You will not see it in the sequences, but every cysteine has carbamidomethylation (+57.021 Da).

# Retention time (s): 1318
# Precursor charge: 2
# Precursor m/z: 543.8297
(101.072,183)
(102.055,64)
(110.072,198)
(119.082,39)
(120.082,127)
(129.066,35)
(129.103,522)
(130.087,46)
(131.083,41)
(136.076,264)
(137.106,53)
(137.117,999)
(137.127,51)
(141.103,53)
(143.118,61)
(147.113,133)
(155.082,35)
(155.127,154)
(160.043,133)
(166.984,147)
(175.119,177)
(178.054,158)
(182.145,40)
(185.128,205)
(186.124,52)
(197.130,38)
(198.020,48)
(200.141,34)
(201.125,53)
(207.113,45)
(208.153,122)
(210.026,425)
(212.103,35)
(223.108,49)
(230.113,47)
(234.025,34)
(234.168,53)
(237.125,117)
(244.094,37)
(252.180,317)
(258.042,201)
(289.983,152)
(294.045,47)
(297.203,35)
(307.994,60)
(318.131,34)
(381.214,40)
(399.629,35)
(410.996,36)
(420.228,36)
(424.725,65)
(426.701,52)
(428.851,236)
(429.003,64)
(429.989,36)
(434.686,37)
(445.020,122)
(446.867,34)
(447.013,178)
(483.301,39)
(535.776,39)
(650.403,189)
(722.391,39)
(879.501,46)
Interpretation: AK(+8)TQPTSLPK(+8)
Reliability: 60%
Observed mass: 1085.645 Da
Fragment ions:
101.07	immonium Q
137.12	y1-H2O
155.13	y1
208.15	b2
234.17	y2-H2O
252.18	y2
381.21	y7-NH3 2+
420.23	b4-NH3
650.40	y6
722.39	b7
879.50	y8

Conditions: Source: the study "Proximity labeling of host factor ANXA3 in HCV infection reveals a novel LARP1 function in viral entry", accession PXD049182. The study looks for host proteins near annexin A3 (ANXA3) in hepatitis C virus-infected hepatoma cells, using BioID2 proximity labeling with SILAC quantification. ANXA3-BioID2 or BioID2-only cells, HCV-infected or uninfected, were biotin-labeled. Experimental condition: organism: Homo sapiens; hepatitis C virus; strain: Huh7.5; material: cell lysate streptavidin pull-down; extract: biotinylated proteins, streptavidin enrichment, in-gel trypsin digest. Proteins were subjected to digestion with trypsin. Run on Q Exactive, fragmented with HCD.